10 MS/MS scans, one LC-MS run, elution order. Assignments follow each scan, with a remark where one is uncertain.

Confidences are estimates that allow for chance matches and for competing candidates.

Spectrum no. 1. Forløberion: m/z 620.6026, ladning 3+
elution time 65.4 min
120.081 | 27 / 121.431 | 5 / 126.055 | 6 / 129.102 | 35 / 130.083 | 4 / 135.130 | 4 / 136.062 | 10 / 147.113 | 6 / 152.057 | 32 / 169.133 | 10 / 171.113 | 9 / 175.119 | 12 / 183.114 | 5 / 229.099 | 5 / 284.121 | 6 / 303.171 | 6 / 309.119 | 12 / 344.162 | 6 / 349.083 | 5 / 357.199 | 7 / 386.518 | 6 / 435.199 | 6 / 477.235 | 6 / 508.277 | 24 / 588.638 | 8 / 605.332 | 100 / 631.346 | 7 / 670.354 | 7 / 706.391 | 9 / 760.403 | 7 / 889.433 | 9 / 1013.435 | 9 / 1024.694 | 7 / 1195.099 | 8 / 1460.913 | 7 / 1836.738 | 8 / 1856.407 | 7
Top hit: VATLNSEEES[+79.9663]DPPTYK
Match confidence: toss-up, 40%
Next best: VATLNS[+79.9663]EEESDPPTYK [long shot, 25%]; VAT[+79.9663]LNSEEESDPPTYK [long shot, 20%]
The peaks do not settle the modification site.
Organism: Homo sapiens
Matched peaks for the first candidate: [(147.113, "y1 +K"), (508.277, "y4 +PTY"), (605.332, "y5 +P"), (303.171, "y5^2"), (171.113, "b2 +VA"), (129.102, "y1-H2O")]

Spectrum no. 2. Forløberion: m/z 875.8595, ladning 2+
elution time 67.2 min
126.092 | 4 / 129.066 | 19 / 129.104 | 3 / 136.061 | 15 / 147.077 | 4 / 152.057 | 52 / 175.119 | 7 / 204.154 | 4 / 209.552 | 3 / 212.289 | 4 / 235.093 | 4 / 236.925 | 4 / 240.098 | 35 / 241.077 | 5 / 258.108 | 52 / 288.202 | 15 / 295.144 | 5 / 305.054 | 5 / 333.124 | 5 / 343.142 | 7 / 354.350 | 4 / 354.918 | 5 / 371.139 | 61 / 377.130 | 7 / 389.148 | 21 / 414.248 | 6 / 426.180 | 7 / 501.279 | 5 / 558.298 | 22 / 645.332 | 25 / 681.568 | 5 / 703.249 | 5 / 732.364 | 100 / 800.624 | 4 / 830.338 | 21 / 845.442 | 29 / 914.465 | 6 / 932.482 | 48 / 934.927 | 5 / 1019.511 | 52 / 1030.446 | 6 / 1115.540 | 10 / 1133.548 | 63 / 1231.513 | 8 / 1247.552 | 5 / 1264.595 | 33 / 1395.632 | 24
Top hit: EQMMNSSISSGSGS[+79.9663]LR
Match confidence: very likely, 85%
Next best: EQMMNSSISSGS[+79.9663]GSLR [long shot, 15%]
The peaks do not settle the modification site.
Modified residues: phosphorylation on S14
Theoretical neutral mass: 1749.7063 Da
Share of listed intensity explained: 78%
Organism: Homo sapiens
Matched peaks for the first candidate: [(175.119, "y1 +R"), (288.202, "y2 +L"), (830.338, "y8"), (1030.446, "y10 +SI"), (1231.513, "y12 +NS"), (258.108, "b2 +EQ"), (389.148, "b3 +M"), (414.248, "y4-H3PO4"), (501.279, "y5-H3PO4"), (558.298, "y6-H3PO4"), (645.332, "y7-H3PO4"), (732.364, "y8-H3PO4"), (845.442, "y9-H3PO4"), (932.482, "y10-H3PO4"), (1019.511, "y11-H3PO4"), (1133.548, "y12-H3PO4"), (1264.595, "y13-H3PO4"), (1395.632, "y14-H3PO4"), (240.098, "b2-H2O"), (241.077, "b2-NH3"), (371.139, "b3-H2O"), (703.249, "b6-H2O"), (333.124, "internal-MNS"), (377.130, "internal-MMN")]

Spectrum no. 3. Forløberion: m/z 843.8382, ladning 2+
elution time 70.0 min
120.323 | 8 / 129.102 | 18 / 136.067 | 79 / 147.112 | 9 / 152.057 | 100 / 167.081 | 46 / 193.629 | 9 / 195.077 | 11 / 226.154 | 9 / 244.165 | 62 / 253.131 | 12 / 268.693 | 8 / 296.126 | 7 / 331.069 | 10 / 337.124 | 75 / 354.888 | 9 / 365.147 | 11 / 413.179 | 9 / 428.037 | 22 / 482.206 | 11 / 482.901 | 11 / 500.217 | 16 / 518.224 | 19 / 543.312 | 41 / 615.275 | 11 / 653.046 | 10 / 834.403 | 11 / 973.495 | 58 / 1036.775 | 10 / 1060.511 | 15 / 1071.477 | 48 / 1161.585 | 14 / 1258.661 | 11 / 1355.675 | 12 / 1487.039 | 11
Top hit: YS[+79.9663]PTSPTYS[+79.9663]PTTPK
Match confidence: very likely, 90%
Next best: YS[+79.9663]PTSPT[+79.9663]YSPTTPK [long shot, 5%]
The peaks do not settle the modification site.
Modified residues: phosphorylation on S2 and phosphorylation on S9
Theoretical neutral mass: 1685.6627 Da
Share of listed intensity explained: 36%
Organism: Homo sapiens
Matched peaks for the first candidate: [(147.112, "y1 +K"), (244.165, "y2 +P"), (543.312, "y5 +PTT"), (1071.477, "y9"), (331.069, "b2 +YS[+79.9663]"), (129.102, "y1-H2O"), (226.154, "y2-H2O"), (973.495, "y9-H3PO4"), (1161.585, "y11-H3PO4"), (518.224, "b5-H3PO4"), (615.275, "b6-H3PO4")]

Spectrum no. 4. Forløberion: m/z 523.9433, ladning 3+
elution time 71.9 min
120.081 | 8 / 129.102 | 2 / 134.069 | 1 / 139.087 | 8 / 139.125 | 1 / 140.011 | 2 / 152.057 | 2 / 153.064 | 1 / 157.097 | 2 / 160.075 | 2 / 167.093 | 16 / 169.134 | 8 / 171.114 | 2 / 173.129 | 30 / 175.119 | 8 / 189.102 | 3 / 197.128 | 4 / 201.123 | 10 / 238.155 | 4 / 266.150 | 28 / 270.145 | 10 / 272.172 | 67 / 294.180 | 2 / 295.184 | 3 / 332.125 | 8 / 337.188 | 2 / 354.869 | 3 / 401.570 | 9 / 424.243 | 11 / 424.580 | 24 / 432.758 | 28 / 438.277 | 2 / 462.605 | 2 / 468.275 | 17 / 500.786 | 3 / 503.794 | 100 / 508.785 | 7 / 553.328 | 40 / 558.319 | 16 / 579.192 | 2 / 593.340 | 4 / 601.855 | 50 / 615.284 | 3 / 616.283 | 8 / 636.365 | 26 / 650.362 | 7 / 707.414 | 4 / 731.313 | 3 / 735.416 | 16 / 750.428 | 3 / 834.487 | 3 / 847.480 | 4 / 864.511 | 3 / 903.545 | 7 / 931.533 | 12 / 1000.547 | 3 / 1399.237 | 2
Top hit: SLS[+79.9663]PVAAPPLREPR
Match confidence: near certain, 99%
Modified residues: phosphorylation on S3
Theoretical neutral mass: 1568.8076 Da
Share of listed intensity explained: 71%
Organism: Homo sapiens
Matched peaks: [(175.119, "y1 +R"), (272.172, "y2 +P"), (864.511, "y7"), (432.758, "y7^2"), (468.275, "y8^2 +A"), (503.794, "y9^2 +A"), (553.328, "y10^2 +V"), (601.855, "y11^2 +P"), (401.570, "y11^3"), (201.123, "b2 +SL"), (750.428, "y6-NH3"), (847.480, "y7-NH3"), (424.243, "y7-NH3^2"), (593.340, "y11-NH3^2"), (636.365, "y12-H3PO4^2"), (270.145, "b3-H3PO4"), (173.129, "a2"), (169.134, "internal-PV-CO"), (171.114, "internal-VA"), (197.128, "internal-PV"), (266.150, "internal-APP"), (337.188, "internal-AAPP")]

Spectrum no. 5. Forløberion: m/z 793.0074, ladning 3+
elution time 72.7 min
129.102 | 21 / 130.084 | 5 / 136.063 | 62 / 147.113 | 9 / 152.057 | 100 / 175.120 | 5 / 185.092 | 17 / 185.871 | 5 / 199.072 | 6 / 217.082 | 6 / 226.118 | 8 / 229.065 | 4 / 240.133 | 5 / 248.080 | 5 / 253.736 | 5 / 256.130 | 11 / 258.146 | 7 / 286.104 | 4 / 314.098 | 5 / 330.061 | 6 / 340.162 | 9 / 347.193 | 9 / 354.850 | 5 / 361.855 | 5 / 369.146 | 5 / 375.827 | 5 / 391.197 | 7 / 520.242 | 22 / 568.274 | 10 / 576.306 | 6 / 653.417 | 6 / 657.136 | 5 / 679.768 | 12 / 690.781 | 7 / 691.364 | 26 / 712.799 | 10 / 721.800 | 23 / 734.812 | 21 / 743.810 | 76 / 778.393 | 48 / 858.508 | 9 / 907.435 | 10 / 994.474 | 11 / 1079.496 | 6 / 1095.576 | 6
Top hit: SPAYTPQNLDS[+79.9663]ESESGSSIAEK
Match confidence: likely, 75%
Next best: SPAYT[+79.9663]PQNLDSESESGSSIAEK [long shot, 5%]; SPAYTPQNLDSES[+79.9663]ESGSSIAEK [long shot, 5%]
The peaks do not settle the modification site.
Organism: Homo sapiens
Matched peaks for the first candidate: [(147.113, "y1 +K"), (347.193, "y3 +AE"), (691.364, "y7"), (778.393, "y8 +S"), (907.435, "y9 +E"), (994.474, "y10 +S"), (185.092, "b2 +SP"), (256.130, "b3 +A"), (520.242, "b5 +YT"), (129.102, "y1-H2O"), (130.084, "y1-NH3"), (258.146, "y2-H2O"), (340.162, "internal-PQN"), (568.274, "internal-PQNLD")]

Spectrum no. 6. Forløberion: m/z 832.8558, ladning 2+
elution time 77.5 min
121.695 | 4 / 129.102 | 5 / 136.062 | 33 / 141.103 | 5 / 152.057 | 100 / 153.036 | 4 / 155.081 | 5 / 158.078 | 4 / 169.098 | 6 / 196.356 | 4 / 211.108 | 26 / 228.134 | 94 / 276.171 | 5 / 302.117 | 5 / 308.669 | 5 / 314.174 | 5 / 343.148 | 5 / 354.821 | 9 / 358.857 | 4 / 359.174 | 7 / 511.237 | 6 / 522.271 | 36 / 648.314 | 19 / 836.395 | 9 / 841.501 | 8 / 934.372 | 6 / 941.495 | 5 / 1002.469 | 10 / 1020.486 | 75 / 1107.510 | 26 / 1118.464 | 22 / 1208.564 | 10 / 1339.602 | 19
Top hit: VQMTSPSSTGS[+79.9663]PMFK
Match confidence: very likely, 95%
Modified residues: phosphorylation on S11
Theoretical neutral mass: 1663.6987 Da
Share of listed intensity explained: 61%
Organism: Homo sapiens
Matched peaks: [(522.271, "y4"), (934.372, "y8"), (1118.464, "y10 +PS"), (228.134, "b2 +VQ"), (359.174, "b3 +M"), (129.102, "y1-H2O"), (276.171, "y2-H2O"), (648.314, "y6-H3PO4"), (836.395, "y8-H3PO4"), (1020.486, "y10-H3PO4"), (1107.510, "y11-H3PO4"), (1208.564, "y12-H3PO4"), (1339.602, "y13-H3PO4"), (211.108, "b2-NH3")]

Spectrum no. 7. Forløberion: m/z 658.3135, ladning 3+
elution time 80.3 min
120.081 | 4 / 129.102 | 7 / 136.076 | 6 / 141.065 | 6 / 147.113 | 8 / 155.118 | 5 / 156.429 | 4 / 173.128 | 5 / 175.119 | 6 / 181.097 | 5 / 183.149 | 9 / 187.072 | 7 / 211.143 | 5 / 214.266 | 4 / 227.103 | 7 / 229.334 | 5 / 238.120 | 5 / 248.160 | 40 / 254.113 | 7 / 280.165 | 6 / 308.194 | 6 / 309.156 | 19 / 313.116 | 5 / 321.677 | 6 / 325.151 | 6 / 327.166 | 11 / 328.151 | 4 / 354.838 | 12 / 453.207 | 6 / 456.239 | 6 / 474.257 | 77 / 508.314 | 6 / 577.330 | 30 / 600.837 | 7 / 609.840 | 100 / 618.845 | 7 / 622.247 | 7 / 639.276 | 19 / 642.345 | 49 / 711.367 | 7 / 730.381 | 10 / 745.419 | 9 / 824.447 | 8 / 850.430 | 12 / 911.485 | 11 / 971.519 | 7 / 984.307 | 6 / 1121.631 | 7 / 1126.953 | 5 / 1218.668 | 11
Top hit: ADSGPTQPPLSLS[+79.9663]PAPETK
Match confidence: very likely, 95%
Next best: ADSGPTQPPLS[+79.9663]LSPAPETK [long shot, 5%]
The peaks do not settle the modification site.
Modified residues: phosphorylation on S13
Theoretical neutral mass: 1971.9191 Da
Share of listed intensity explained: 71%
Organism: Homo sapiens
Matched peaks for the first candidate: [(147.113, "y1 +K"), (248.160, "y2 +T"), (474.257, "y4 +PE"), (642.345, "y6 +PA"), (321.677, "y6^2"), (850.430, "y16^2"), (187.072, "b2 +AD"), (129.102, "y1-H2O"), (456.239, "y4-H2O"), (711.367, "y7-H3PO4"), (824.447, "y8-H3PO4"), (453.207, "y8-NH3^2"), (911.485, "y9-H3PO4"), (1121.631, "y11-H3PO4"), (1218.668, "y12-H3PO4"), (609.840, "y12-H3PO4^2"), (313.116, "b4-H2O"), (639.276, "b7-H2O"), (183.149, "internal-PL-CO"), (211.143, "internal-PL"), (227.103, "internal-PE"), (309.156, "internal-PTQ-H2O"), (327.166, "internal-PTQ"), (328.151, "internal-PET"), (508.314, "internal-PPLSL")]

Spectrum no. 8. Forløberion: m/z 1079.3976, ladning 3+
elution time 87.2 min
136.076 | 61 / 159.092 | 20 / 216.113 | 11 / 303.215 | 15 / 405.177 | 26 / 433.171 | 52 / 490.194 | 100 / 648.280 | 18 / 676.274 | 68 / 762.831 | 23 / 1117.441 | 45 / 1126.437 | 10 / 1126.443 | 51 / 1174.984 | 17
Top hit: [-17.0265]-QTGYGWIC[+57.0215]QEC[+57.0215]DSSS[+79.9663]S[+79.9663]KEDENEAERK
Match confidence: long shot, 10%
Next best: [-17.0265]-QTGYGWIC[+57.0215]QEC[+57.0215]DS[+79.9663]SSS[+79.9663]KEDENEAERK [long shot, 10%]; [-17.0265]-QTGYGWIC[+57.0215]QEC[+57.0215]DS[+79.9663]SS[+79.9663]SKEDENEAERK [long shot, 10%]; [-17.0265]-QTGYGWIC[+57.0215]QEC[+57.0215]DSS[+79.9663]S[+79.9663]SKEDENEAERK [long shot, 10%]
The peaks do not settle the modification site.
Matched peaks for the first candidate: [(303.215, "y2 +RK"), (433.171, "b4"), (490.194, "b5 +G"), (676.274, "b6 +W"), (405.177, "a4"), (648.280, "a6"), (136.076, "imm(Y)"), (159.092, "imm(W)")]

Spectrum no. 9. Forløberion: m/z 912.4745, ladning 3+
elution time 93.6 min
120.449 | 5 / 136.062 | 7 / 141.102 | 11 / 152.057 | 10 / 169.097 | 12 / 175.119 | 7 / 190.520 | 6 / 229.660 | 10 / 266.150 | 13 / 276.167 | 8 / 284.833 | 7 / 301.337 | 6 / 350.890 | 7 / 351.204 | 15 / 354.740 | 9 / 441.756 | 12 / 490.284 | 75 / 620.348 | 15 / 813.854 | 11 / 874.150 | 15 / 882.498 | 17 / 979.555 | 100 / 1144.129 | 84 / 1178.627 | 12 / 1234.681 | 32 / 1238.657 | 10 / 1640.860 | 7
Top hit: APLS[+79.9663]PSLNSRPSPISATPPALVPETR
Match confidence: very likely, 85%
Modified residues: phosphorylation on S4
Theoretical neutral mass: 2734.4055 Da
Share of listed intensity explained: 72%
Organism: Homo sapiens
Matched peaks: [(175.119, "y1 +R"), (276.167, "y2 +T"), (882.498, "y8"), (441.756, "y8^2"), (979.555, "y9 +P"), (490.284, "y9^2"), (1238.657, "y12 +SAT"), (1144.129, "y22^2"), (169.097, "b2 +AP"), (1178.627, "y23-H3PO4^2"), (351.204, "b4-H3PO4"), (141.102, "a2"), (266.150, "internal-PPA")]

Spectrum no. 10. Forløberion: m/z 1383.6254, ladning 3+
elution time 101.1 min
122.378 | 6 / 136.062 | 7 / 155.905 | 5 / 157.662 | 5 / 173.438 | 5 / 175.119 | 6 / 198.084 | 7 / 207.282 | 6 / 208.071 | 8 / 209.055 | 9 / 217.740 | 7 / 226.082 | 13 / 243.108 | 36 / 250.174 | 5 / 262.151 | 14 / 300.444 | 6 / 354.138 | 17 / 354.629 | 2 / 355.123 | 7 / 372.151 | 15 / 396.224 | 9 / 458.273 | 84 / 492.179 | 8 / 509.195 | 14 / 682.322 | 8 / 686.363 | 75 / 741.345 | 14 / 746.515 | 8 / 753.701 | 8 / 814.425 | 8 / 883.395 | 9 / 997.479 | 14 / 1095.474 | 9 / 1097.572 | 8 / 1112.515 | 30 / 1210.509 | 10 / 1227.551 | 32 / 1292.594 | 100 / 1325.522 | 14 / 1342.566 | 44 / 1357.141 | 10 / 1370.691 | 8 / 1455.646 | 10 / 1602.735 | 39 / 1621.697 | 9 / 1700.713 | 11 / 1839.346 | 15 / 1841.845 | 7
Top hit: QNEPGLQTEDVQKPPLQMDNSVFLDDDS[+79.9663]NQPMPVSR
Match confidence: very likely, 90%
Modified residues: phosphorylation on S28
Theoretical neutral mass: 4147.8504 Da
Share of listed intensity explained: 77%
Organism: Homo sapiens
Matched peaks: [(175.119, "y1 +R"), (262.151, "y2 +S"), (458.273, "y4 +PV"), (686.363, "y6 +PM"), (814.425, "y7 +Q"), (1095.474, "y9 +S[+79.9663]N"), (1210.509, "y10 +D"), (1325.522, "y11 +D"), (1700.713, "y14 +FLD"), (243.108, "b2 +QN"), (372.151, "b3 +E"), (997.479, "y9-H3PO4"), (1112.515, "y10-H3PO4"), (1227.551, "y11-H3PO4"), (1342.566, "y12-H3PO4"), (1455.646, "y13-H3PO4"), (1602.735, "y14-H3PO4"), (1292.594, "y23-H3PO4^2"), (226.082, "b2-NH3"), (354.138, "b3-H2O"), (355.123, "b3-NH3"), (509.195, "b5-NH3"), (396.224, "internal-PGLQ"), (682.322, "internal-PPLQMD")]

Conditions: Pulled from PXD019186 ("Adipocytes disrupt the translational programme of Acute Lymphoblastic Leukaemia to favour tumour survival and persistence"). Sample: Homo sapiens. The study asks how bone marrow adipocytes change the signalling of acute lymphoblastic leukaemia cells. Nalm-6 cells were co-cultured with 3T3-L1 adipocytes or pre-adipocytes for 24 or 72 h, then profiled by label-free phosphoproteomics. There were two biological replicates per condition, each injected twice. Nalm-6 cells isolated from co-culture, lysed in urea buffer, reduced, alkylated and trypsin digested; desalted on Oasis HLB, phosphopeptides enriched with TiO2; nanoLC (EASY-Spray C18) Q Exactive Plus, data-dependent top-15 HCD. Experimental condition: strain: Nalm-6; material: leukaemia cells isolated from co-culture; health: acute lymphoblastic leukaemia; medium: RPMI 1640 with 10% FBS; extract: phosphopeptides (TiO2 enrichment). For digestion, trypsin was used.